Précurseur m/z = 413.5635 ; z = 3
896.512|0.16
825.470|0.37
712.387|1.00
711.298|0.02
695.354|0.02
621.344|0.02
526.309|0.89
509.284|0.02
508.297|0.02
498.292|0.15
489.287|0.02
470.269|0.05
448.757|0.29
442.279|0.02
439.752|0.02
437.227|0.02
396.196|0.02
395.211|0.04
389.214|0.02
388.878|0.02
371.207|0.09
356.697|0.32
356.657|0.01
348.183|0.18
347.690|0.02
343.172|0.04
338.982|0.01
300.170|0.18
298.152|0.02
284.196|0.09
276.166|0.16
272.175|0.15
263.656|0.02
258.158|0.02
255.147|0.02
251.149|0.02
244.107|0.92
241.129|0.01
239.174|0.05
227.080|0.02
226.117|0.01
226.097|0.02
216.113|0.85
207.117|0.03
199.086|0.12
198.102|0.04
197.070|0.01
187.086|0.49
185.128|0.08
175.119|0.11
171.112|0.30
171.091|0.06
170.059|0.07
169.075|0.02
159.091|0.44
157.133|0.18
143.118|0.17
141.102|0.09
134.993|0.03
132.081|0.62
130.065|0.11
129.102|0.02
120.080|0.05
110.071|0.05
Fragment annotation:
110.071: imm. H
143.118: internal VA-28
157.133: internal AL-28
159.091: imm. W
171.112: internal VA
175.119: y1
185.128: internal AL
207.117: y3^2
216.113: a2
226.097: b2-18
244.107: b2
251.149: internal LH
255.147: y4-17^2
258.158: y2-18
263.656: y4^2
272.175: internal LW-28
276.166: y2
284.196: internal VAL
300.170: internal LW
343.172: b3
347.690: y5-18^2
348.183: y5-17^2
356.697: y5^2
371.207: internal ALW
395.211: y3-18
437.227: internal WLH
439.752: y7-18^2
448.757: y7^2
489.287: y8-18^2
498.292: y8^2
508.297: y4-18
509.284: b5-18
526.309: y4
712.387: y5
825.470: y6
896.512: y7
Candidates:
1. GWVALWLHTR (99%)
Mods: none; Formula: C60H87N17O12; Precursor mass error: -2.7 ppm; Explained intensity: 78%; Backbone bonds with an ion: 8 of 9; Protein match: DNA-binding protein REPIN1 (REPIN1, Q9BWE0); Organism: Homo sapiens; Observed mass: 1237.669 Da; Order not shown by the fragments: G1-W2

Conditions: The biological source of the sample is Homo sapiens. Fragmentation type: HCD.